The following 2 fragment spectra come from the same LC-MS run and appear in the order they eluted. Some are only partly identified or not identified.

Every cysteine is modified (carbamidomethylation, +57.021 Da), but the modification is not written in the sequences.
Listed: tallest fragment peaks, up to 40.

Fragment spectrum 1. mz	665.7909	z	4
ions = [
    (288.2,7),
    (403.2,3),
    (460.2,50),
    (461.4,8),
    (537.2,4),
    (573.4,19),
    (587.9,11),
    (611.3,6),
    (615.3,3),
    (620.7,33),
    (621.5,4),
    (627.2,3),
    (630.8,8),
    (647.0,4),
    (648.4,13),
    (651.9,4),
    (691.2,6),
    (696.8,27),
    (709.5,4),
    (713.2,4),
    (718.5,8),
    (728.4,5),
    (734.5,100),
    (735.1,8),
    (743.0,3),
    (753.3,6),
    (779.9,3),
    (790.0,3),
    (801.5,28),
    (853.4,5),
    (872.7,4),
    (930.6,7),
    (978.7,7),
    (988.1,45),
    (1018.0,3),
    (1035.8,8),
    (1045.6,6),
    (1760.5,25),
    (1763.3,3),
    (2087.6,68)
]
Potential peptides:
  GRDNQSDN[Deamidated]GQDDNDNNVDILGDLR 0.55
  GRDNQSDNGQDDN[Deamidated]DNNVDILGDLR 0.10
  GRDN[Deamidated]QSDNGQDDNDNNVDILGDLR 0.05
  GRDNQSDNGQ[Deamidated]DDNDNNVDILGDLR 0.05
Localization is not certain.
Identified fragments (first sequence): 288.2 [y2]; 403.2 [y3]; 460.2 [y4]; 573.4 [y5]; 801.5 [y7]; 537.2 [b10(2+)]; 709.5 [b13(2+)]; 1760.5 [b16]; 930.6 [b17(2+)]; 988.1 [b18(2+)]; 2087.6 [b19]; 461.4 [y4 M+1]

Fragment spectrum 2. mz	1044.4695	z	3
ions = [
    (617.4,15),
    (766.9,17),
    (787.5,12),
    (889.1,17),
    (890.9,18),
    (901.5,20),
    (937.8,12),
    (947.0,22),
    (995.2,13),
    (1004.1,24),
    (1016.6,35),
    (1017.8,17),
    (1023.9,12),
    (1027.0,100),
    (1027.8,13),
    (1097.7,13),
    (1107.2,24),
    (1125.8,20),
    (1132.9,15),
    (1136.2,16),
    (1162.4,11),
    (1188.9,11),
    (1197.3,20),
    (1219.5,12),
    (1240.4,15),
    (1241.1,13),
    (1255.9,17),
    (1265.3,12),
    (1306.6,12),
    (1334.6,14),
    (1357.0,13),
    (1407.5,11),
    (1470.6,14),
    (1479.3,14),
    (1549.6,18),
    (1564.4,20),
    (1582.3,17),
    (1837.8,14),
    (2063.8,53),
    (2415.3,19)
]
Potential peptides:
  GFNGGGLNM[Oxidation]GGFDN[Deamidated]GGLNTDGFNGGGLNTGGLR 0.80
Identified fragments: 617.4 [y6]; 787.5 [y8]; 901.5 [y10]; 1162.4 [y12]; 1219.5 [y13]; 1334.6 [y14]; 1549.6 [y16]; 889.1 [y19(2+)]; 1004.1 [y21(2+)]; 2415.3 [y25]; 1265.3 [y26(2+)]; 1407.5 [y30(2+)]; 1240.4 [b13]; 1479.3 [b32(2+)]; 995.2 [y21-H2O(2+)]; 1107.2 [b23-H2O(2+)]; 766.9 [y16-NH3(2+) or y16-H2O(2+)]; 1357.0 [b29-H2O(2+) or b29-NH3(2+)]; 1470.6 [b32-H2O(2+) or b32-NH3(2+)]

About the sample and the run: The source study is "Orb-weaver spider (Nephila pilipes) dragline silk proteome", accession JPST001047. Organism(s): Nephila pilipes. Experimental condition: material: dragline silk. The peptides result from digestion with trypsin. The spectra were recorded on LTQ Orbitrap. Fragment tolerance: 0.5 m/z.